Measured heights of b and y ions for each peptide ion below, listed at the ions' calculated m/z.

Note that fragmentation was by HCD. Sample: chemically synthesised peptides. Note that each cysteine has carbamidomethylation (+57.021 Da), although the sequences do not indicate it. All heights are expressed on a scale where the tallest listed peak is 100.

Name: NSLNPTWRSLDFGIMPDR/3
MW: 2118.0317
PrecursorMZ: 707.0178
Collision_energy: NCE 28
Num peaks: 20
175.119 9 y1
202.082 19 b2
315.166 21 b3
316.165 4 y5++
387.199 8 y3
429.209 8 b4
518.239 8 y4
631.323 3 y5
653.832 5 y11++
688.345 10 y6
746.872 5 y12++
797.396 6 y13++
835.413 12 y7
845.922 100 y14++
902.944 59 y15++
950.440 6 y8
959.486 20 y16++
969.490 2 b8
1003.002 2 y17++
1284.633 1 b11

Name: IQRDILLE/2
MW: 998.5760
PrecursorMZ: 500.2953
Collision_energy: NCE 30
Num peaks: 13
148.060 39 y1
242.150 2 b2
257.143 1 b4++
261.145 33 y2
313.685 7 b5++
370.227 7 b6++
398.251 2 b3
513.278 8 b4
626.362 37 b5
739.446 100 b6
758.441 5 y6
852.530 30 b7
886.499 3 y7

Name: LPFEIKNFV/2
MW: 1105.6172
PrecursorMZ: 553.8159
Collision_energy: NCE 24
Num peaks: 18
118.086 3 y1
211.144 11 b2
265.155 4 y2
358.213 3 b3
379.198 1 y3
448.747 8 y7++
487.255 9 b4
495.276 13 b8++
497.274 100 y8++
507.293 5 y4
600.339 5 b5
620.377 9 y5
728.434 3 b6
749.419 8 y6
842.477 2 b7
896.488 21 y7
989.545 3 b8
993.540 7 y8

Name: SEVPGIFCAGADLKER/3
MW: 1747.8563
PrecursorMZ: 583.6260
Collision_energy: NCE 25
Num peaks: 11
217.082 26 b2
316.150 7 b3
583.309 2 b6
583.785 5 y10++
668.838 5 y12++
717.364 100 y13++
766.898 12 y14++
788.426 2 y7
859.463 2 y8
1019.494 2 y9
1166.562 2 y10

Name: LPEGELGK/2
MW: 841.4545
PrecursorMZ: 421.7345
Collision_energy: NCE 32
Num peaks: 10
147.113 5 y1
204.134 11 y2
211.144 3 b2
317.218 11 y3
365.193 100 y7++
446.261 1 y4
503.282 22 y5
526.251 5 b5
632.325 30 y6
729.378 30 y7

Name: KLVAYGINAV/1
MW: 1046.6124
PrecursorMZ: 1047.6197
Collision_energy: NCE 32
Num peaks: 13
242.186 7 b2
303.166 16 y3
341.255 25 b3
412.292 43 b4
416.250 3 y4
575.355 82 b5
632.377 52 b6
636.335 17 y6
707.372 10 y7
745.461 100 b7
806.441 3 y8
859.504 34 b8
930.541 45 b9